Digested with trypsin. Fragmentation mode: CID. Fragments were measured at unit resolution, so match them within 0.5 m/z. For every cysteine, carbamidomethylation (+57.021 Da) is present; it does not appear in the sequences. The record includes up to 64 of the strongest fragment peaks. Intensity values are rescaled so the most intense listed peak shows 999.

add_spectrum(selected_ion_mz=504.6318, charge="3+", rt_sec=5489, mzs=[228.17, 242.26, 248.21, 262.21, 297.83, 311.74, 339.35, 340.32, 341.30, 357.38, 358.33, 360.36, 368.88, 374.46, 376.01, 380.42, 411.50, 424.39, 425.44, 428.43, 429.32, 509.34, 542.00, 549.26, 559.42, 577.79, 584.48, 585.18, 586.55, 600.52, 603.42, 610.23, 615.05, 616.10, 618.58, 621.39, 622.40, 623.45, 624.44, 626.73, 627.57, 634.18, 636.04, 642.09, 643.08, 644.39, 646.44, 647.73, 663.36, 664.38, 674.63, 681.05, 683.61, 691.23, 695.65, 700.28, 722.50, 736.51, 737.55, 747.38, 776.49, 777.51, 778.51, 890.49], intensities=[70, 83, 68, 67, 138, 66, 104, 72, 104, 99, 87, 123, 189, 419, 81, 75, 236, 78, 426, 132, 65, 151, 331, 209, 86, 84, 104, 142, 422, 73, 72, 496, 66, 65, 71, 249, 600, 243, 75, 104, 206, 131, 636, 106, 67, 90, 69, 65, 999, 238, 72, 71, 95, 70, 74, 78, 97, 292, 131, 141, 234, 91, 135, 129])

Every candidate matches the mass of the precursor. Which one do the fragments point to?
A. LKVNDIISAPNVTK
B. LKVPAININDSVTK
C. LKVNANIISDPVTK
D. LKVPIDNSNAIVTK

(B)
Ion matches (b and y): 9 for A, 17 for B, 11 for C and 7 for D.

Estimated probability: 99%
Peak annotations:
b2: 242.26
y2: 248.21
b6(2+): 311.74
b3: 341.30
b7(2+): 368.88
b8(2+): 425.44
b5: 509.34
y5: 549.26
y11(2+): 586.55
b6: 622.40
b6 iso1: 623.45
y12(2+): 636.04
y6: 663.36
y6 iso1: 664.38
b13(2+): 683.61
b7: 736.51
b7 iso1: 737.55
y7: 776.49
y7 iso1: 777.51
y8: 890.49